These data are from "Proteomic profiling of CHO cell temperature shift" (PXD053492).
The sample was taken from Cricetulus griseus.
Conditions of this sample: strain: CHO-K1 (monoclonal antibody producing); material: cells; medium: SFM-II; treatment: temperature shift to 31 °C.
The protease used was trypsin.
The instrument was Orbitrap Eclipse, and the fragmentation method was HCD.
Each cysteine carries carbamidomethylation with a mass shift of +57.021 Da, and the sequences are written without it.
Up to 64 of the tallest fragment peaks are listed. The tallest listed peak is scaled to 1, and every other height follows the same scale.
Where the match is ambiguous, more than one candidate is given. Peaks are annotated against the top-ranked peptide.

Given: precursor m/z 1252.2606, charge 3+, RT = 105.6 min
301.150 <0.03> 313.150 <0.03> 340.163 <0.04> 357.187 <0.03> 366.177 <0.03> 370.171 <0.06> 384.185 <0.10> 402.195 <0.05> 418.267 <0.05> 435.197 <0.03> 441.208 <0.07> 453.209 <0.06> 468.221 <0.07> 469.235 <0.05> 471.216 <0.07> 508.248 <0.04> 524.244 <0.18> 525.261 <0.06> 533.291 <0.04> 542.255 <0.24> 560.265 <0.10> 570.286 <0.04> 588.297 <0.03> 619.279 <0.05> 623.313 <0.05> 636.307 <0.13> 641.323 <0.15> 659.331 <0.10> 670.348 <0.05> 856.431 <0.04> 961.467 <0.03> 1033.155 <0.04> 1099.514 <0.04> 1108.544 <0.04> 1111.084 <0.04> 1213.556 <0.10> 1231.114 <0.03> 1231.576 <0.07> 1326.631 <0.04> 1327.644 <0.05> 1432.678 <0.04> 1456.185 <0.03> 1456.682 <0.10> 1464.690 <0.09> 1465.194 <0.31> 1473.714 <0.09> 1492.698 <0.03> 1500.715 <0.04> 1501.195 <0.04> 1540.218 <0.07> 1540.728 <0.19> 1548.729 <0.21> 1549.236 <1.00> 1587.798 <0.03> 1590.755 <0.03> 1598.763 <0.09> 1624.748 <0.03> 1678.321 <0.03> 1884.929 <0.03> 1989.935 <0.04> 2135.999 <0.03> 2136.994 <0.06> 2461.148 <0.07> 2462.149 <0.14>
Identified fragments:
  418.267 y4
  533.291 y5 +D
  670.348 y6 +H
  856.431 y7 +W
  1099.514 y9 +NE
  1213.556 y10 +N
  1326.631 y11 +I
  1473.714 y12 +F
  2135.999 y17
  2461.148 y20 +PEV
  1464.690 y24++
  1548.729 y26++ +PA
  301.150 b4
  402.195 b5 +T
  560.265 b7 +SA
  659.331 b8 +V
  1456.682 y12-NH3
  1456.185 y24-NH3++
  1540.218 y26-NH3++
  384.185 b5-H2O
  471.216 b6-H2O
  542.255 b7-H2O
  641.323 b8-H2O
  340.163 internal PNQ
  468.221 internal PNQQ
  508.248 internal PAPNQ
  636.307 internal PAPNQQ
  1327.644 y11 13C
  1540.728 y26-NH3++ 13C
  2136.994 y17 13C
  2462.149 y20 13C
Possible identities: {"SAAATSAVPAPNQQPEVFCNQIFINNEWHDAISK": "90%"}
Mods: only the fixed ones | Intensity explained: 48% | Backbone bonds with an ion: 15 of 33 | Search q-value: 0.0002 | Observed mass: 3753.760 Da | Stretches of unproven order: S1-A4, S6-A7, P9-A10, P11-Q14, P15-V17, F18-I22, N26-E27, A31-K34